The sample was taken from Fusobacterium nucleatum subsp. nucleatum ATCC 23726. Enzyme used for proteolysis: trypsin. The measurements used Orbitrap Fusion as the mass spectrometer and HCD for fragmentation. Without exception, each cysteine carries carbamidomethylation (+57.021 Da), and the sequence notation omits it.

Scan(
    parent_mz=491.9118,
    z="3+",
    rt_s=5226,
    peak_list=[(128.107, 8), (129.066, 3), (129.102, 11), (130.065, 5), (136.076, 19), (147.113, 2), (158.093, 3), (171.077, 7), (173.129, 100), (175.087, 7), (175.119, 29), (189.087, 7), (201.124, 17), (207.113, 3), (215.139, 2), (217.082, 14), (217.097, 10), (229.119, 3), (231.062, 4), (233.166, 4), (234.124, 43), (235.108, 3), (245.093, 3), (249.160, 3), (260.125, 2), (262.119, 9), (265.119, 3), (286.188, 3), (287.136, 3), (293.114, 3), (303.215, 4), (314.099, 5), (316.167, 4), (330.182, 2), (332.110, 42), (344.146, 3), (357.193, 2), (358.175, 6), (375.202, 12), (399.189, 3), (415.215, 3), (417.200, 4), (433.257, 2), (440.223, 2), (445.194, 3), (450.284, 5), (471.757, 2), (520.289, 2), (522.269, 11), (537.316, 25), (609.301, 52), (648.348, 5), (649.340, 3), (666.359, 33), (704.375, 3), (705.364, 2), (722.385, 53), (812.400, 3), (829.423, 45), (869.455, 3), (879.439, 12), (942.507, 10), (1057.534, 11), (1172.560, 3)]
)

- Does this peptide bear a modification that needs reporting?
  No.

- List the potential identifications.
  SITDDLYESFKR
Probability: 0.99

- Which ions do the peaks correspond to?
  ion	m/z
y1	175.119
y2	303.215
y3	450.284
y4	537.316
y5	666.359
y6	829.423
y6^2	415.215
y7	942.507
y7^2	471.757
y8	1057.534
y9	1172.560
b2	201.124
b4	417.200
y1-17	158.093
y2-17	286.188
y3-17	433.257
y4-17	520.289
y5-18	648.348
y6-17	812.400
b4-18	399.189
a2	173.129
internal TD-28	189.087
internal SF-28	207.113
internal IT	215.139
internal TD	217.082
internal SF-18	217.097
internal DL	229.119
internal DD	231.062
internal SF	235.108
internal YE-28	265.119
internal YE	293.114
internal TDD-18	314.099
internal TDD	332.110
internal DDL	344.146
internal ITDD	445.194
imm. Y	136.076

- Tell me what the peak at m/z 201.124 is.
  What appears at m/z 201.124 is b2, namely the first 2 residues (SI), charge 1+.

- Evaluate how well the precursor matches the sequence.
  The theoretical m/z is 491.9122, which gives an error of -0.8 ppm.

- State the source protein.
  LUD domain-containing protein (HMPREF0397_1652, D5REL7), residues 3 to 14.